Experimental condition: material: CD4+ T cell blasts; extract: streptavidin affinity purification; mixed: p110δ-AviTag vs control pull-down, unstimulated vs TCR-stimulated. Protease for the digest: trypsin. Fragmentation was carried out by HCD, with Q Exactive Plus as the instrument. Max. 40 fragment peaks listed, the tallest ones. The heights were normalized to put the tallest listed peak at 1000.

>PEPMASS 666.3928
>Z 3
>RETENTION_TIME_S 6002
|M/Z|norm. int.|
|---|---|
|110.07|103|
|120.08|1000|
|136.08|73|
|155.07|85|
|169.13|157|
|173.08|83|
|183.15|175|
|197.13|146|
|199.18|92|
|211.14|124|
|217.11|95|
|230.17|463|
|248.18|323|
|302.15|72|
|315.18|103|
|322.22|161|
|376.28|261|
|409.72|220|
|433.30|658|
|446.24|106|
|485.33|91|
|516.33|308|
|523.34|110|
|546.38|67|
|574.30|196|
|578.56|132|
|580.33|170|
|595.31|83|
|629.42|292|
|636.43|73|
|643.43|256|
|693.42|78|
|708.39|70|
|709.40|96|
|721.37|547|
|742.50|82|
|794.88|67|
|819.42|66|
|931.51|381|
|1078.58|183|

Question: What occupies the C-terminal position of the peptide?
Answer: K = lysine.

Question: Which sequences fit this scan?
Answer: [TMT6plex]-TDQFPLFLIIM[Oxidation]GK[TMT6plex] - 90%

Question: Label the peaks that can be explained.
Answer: [(120.08, "imm. F"), (433.30, "y2"), (721.37, "b4"), (230.17, "whole tag"), (931.51, "b6"), (516.33, "y3-64"), (629.42, "y4-64"), (376.28, "y1"), (574.30, "b3"), (1078.58, "b7"), (183.15, "int. PL-28"), (580.33, "y3"), (211.14, "int. PL"), (446.24, "b2"), (742.50, "y5-64"), (693.42, "y4")]